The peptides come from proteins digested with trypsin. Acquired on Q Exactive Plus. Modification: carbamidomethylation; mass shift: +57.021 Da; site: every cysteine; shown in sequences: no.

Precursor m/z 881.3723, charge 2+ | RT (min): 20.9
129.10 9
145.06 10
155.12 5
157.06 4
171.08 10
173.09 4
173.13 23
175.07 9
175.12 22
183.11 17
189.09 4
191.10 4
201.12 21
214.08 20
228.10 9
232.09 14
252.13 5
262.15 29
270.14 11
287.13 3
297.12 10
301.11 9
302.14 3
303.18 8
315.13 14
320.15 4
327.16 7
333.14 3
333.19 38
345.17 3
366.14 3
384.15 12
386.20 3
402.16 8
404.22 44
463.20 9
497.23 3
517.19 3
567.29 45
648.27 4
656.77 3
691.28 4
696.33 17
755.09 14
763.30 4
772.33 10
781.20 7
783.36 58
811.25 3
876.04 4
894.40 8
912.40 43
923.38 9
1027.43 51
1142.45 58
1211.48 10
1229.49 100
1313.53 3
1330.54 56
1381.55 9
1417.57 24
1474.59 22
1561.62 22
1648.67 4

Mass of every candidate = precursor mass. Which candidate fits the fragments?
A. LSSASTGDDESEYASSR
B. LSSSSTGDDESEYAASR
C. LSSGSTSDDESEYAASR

C, peptide LSSGSTSDDESEYAASR. The number of matched b and y ions is 6 for A, 14 for B and 17 for C.

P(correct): 99%
Peak annotations: 145.06 is int. SG; 157.06 is int. SS-H2O; 171.08 is int. ST-H2O; 173.13 is a2; 175.07 is int. SS; 175.12 is y1; 183.11 is b2-H2O; 189.09 is int. ST; 201.12 is b2; 214.08 is int. SSG-H2O; 232.09 is int. SSG; 262.15 is y2; 270.14 is b3-H2O; 327.16 is b4-H2O; 333.19 is y3; 345.17 is b4; 404.22 is y4; 567.29 is y5; 656.77 is y12-H2O 2+; 696.33 is y6; 783.36 is y7; 894.40 is y8-H2O; 912.40 is y8; 1027.43 is y9; 1142.45 is y10; 1211.48 is y11-H2O; 1229.49 is y11; 1330.54 is y12; 1417.57 is y13; 1474.59 is y14; 1561.62 is y15